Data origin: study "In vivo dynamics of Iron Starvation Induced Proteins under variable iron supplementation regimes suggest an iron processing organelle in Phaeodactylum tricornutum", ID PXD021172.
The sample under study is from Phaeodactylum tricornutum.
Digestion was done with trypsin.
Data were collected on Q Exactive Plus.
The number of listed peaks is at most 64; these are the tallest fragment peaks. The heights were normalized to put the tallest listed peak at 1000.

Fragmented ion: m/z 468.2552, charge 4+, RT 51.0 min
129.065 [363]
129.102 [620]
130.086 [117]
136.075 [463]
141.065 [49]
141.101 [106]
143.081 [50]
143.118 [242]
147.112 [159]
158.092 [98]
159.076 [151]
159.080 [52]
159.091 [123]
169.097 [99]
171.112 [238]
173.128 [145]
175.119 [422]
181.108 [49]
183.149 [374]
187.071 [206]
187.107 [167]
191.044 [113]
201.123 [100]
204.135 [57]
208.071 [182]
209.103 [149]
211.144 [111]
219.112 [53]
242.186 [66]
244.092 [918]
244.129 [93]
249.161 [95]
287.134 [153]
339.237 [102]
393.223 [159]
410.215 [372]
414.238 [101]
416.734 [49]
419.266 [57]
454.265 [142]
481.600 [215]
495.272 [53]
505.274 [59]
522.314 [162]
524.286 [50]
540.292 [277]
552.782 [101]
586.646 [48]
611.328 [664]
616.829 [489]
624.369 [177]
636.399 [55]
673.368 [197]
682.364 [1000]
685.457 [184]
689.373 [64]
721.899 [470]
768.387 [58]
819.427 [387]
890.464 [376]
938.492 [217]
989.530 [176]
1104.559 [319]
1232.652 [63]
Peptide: LGADAPLKDVAHAAFFAR
Estimated probability: 99%
Theoretical neutral mass: 1868.9897 Da
Error: +1.1 ppm
Intensity explained: 72%
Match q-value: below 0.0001
From protein: Xanthine dehydrogenase (PHATRDRAFT_15968, B7GAV1)
Position in protein: 1153-1170
Precursor neutral mass: 1868.992 Da
Order not shown by the fragments: L1-G2, A3-D4, F16-A17
What each peak is:
129.065  internal-GA
141.101  internal-AP-CO
143.081  internal-AA
143.118  a(2)
158.092  y(1)-NH3
159.076  internal-AD-CO
169.097  internal-AP
171.112  b(2)
175.119  y(1)
181.108  internal-AH-CO
183.149  internal-PL-CO
187.071  internal-AD
209.103  internal-AH
211.144  internal-PL
219.112  internal-AF
242.186  internal-LK
244.092  internal-GAD
244.129  internal-KD
339.237  internal-PLK
393.223  y(3)
410.215  y(7)++
454.265  internal-PLKD
481.600  y(13)+++
495.272  y(9)++
505.274  y(14)+++
540.292  y(4)
552.782  y(10)++
611.328  y(5)
616.829  y(11)++
624.369  internal-PLKDVA
673.368  y(12)++
682.364  y(6)
721.899  y(13)++
819.427  y(7)
890.464  y(8)
989.530  y(9)
1104.559  y(10)
1232.652  y(11)